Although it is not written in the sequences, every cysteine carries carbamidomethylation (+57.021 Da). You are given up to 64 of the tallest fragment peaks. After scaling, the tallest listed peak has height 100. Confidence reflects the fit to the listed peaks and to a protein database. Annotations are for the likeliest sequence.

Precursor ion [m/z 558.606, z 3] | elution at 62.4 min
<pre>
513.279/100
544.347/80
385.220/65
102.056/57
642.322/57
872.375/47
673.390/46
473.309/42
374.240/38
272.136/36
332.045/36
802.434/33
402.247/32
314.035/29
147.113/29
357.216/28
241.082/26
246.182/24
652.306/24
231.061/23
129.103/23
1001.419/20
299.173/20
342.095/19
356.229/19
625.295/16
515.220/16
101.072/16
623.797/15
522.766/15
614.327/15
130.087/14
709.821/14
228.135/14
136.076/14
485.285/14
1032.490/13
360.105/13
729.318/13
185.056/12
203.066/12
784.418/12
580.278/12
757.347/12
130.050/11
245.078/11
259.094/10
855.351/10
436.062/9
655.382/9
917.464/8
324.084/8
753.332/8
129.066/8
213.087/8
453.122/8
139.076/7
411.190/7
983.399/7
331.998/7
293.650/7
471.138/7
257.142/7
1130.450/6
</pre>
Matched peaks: {"y1+": 147.113, "y2+": 246.182, "y3+": 374.240, "y4+": 473.309, "y5+": 544.347, "y6+": 673.390, "y7+": 802.434, "y8+": 917.464, "y9+": 1032.490, "b2+": 272.136, "b3+": 385.220, "b4+": 513.279, "b4++": 257.142, "b5+": 642.322, "b6+": 757.347, "b7+": 872.375, "b8+": 1001.419, "y1-H2O+": 129.103, "y1-NH3+": 130.087, "y3-H2O+": 356.229, "y3-NH3+": 357.216, "y6-H2O+": 655.382, "y7-H2O+": 784.418, "b5-NH3+": 625.295, "b7-NH3+": 855.351, "a4+": 485.285, "a5+": 614.327, "int N[+0.9840]D-CO": 203.066, "int VQ": 228.135, "int N[+0.9840]D": 231.061, "int EE-H2O": 241.082, "int EN[+0.9840]": 245.078, "int EE": 259.094, "int AVQ": 299.173, "int EN[+0.9840]D-H2O": 342.095, "int EN[+0.9840]D": 360.105, "imm. Q": 101.072, "imm. E": 102.056}
Hits:
- RDIQEN[+0.9840]DEEAVQVK (confidence 99%)
Modifications: deamidation on N6 | Calculated monoisotopic mass: 1672.7904 Da | Explained intensity: 75% | Protein match: 26S proteasome non-ATPase regulatory subunit 11 (PSMD11, O00231) | Organism: Homo sapiens | Measured neutral mass: 1672.796 Da | Stretches of unproven order: R1-D2

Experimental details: Source organism: Homo sapiens. The protease here was trypsin. Frag. method: HCD.